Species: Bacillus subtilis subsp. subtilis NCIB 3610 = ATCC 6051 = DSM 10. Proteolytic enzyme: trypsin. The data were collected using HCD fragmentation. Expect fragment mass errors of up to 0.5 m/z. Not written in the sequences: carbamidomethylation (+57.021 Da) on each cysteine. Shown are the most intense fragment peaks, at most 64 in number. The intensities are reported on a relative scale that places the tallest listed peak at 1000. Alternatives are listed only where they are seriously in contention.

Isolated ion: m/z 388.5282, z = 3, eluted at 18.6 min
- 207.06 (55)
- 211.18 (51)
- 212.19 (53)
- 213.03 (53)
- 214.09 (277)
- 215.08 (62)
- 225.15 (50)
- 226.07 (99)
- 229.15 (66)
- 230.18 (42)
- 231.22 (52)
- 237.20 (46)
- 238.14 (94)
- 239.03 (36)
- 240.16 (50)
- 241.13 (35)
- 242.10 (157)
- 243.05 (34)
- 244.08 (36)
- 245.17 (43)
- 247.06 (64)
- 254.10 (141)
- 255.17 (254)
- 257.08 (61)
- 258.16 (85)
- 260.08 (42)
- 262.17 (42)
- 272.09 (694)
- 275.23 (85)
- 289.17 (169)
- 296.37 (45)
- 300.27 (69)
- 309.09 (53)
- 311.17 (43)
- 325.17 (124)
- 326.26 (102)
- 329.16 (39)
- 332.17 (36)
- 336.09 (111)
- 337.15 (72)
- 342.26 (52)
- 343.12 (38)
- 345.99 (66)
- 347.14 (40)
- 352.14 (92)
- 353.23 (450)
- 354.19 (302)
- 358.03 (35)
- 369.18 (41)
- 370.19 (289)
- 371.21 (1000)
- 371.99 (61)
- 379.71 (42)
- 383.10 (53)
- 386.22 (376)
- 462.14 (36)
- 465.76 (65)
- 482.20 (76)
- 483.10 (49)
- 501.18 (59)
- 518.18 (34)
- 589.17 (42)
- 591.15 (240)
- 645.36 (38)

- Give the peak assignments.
  289.17: y2; 386.22: y3; 501.18: y4; 272.09: b3; 371.21: b4; 254.10: b3-H2O; 353.23: b4-H2O

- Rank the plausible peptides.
  VATVEYDPNR
Confidence in the match: almost certain
Not ruled out: none in contention

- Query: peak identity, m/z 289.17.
  At m/z 289.17: y2, corresponding to the last 2 residues (NR), charge 1+.

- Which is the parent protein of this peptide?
  Large ribosomal subunit protein uL2 (rplB, P42919), residues 78 to 87.

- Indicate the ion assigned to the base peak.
  The ion b4 gives the peak at m/z 371.21; it corresponds to the first 4 residues (VATV), charge 1+.

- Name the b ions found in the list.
  b3 and b4.